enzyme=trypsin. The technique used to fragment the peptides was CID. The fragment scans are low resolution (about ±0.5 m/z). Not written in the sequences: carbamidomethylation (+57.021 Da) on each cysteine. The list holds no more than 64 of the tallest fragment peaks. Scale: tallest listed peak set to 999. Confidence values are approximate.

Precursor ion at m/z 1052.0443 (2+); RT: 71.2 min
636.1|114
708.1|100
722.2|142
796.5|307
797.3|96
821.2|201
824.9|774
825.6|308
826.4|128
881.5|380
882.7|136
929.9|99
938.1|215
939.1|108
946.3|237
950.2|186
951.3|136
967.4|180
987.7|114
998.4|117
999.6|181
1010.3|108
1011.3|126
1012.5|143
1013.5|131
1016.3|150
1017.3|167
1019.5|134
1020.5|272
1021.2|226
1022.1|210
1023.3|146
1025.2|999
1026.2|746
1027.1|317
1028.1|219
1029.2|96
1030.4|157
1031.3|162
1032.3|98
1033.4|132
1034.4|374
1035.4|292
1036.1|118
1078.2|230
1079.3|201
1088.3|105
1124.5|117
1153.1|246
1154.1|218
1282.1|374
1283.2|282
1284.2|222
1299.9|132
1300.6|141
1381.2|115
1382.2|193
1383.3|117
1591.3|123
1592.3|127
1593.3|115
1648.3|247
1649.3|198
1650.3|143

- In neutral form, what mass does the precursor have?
  2102.074 Da, calculated as (m/z − 1.00728) × 2.

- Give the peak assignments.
  636.1	y5
1025.2	y8
1153.1	y9
1282.1	y10
1381.2	y11
1591.3	y13
796.5	y13^2
1648.3	y14
824.9	y14^2
881.5	y15^2
722.2	b7
821.2	b8
950.2	b9
1078.2	b10
951.3	b9+i
1026.2	y8+i
1154.1	y9+i
1283.2	y10+i
1592.3	y13+i
1649.3	y14+i

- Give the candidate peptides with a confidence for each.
    LDLIGPIVEQPEYNM[+15.9949]LSR (prob. 99%)

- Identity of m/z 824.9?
  The peak at m/z 824.9 is y14^2: the last 14 residues (GPIVEQPEYNMLSR), charge 2+.

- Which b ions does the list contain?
  b7, b8, b9 and b10.

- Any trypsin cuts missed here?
  Missed sites: 0.